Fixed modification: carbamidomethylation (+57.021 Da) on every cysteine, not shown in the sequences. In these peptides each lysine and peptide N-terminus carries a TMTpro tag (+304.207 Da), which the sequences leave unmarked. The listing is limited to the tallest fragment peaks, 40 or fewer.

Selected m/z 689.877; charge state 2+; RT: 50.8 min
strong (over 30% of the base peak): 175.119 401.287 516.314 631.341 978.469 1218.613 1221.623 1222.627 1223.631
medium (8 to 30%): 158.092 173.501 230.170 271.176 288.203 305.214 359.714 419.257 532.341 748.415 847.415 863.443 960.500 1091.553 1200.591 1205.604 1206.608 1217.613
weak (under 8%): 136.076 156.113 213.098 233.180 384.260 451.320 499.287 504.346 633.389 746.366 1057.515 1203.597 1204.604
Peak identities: 175.119 -> y1 +R, 288.203 -> y2 +I, 516.314 -> y4 +EV, 631.341 -> y5 +D, 746.366 -> y6 +D, 847.415 -> y7 +T, 532.341 -> b3 +GAV, 633.389 -> b4 +T, 748.415 -> b5 +D, 863.443 -> b6 +D, 1091.553 -> b8 +EV, 158.092 -> y1-NH3, 271.176 -> y2-NH3, 499.287 -> y4-NH3, 504.346 -> a3, 305.214 -> whole tag
Candidates, best first:
1. GAVTDDEVIR (confidence 99%)
Mods: only the fixed ones; Cleavages seen: 6 of 9; Protein: THO complex subunit 7 (Thoc7, F1LXS6); Protein positions: 2-11; Species: Rattus norvegicus; Observed mass: 1377.739 Da; Stretches of unproven order: G1-V3, E7-V8

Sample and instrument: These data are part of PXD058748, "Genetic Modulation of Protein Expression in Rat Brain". The sample was prepared from Rattus norvegicus. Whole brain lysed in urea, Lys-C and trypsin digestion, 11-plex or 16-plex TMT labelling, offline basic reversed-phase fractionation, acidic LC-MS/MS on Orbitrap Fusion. Sample details: material: whole brain. The peptides come from proteins digested with trypsin. Fragment spectra were generated by HCD and measured on Orbitrap Fusion.